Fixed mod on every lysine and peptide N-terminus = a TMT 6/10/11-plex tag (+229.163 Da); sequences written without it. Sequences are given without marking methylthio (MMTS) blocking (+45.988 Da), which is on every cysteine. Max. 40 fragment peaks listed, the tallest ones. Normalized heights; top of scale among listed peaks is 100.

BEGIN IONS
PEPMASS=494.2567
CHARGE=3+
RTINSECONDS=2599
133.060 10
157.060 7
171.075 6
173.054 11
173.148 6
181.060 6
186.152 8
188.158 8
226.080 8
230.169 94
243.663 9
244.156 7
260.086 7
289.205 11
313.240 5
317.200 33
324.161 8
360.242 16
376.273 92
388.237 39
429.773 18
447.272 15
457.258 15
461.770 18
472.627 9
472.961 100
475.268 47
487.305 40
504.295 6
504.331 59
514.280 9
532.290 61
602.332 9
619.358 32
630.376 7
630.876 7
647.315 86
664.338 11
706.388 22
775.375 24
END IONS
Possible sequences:
#1 SASGDQSDQK, probability 99%
PTMs: only the fixed ones; Molecular formula: C54[13C]8H103N15[15N]2O24; Matched intensity: 74%; Bond coverage: 9 of 9; Order not fixed by the main ion series: none
Peak labels:
173.05	int(GD)
230.17	tag ion
244.16	y2-NH3²⁺
260.09	int(SGD)
289.21	a1
317.20	b1
360.24	a2
376.27	y1
388.24	b2
447.27	a3
457.26	b3-H2O
475.27	b3
487.31	y2-NH3
504.30	a4
504.33	y2
514.28	b4-H2O
532.29	b4
602.33	y3-NH3
619.36	y3
647.32	b5
706.39	y4
775.38	b6

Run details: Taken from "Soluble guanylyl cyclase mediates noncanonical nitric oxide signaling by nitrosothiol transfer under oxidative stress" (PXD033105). Organisms in this study: Mus musculus and Rattus norvegicus. Protein digestion was performed with trypsin. Recorded on Q Exactive HF.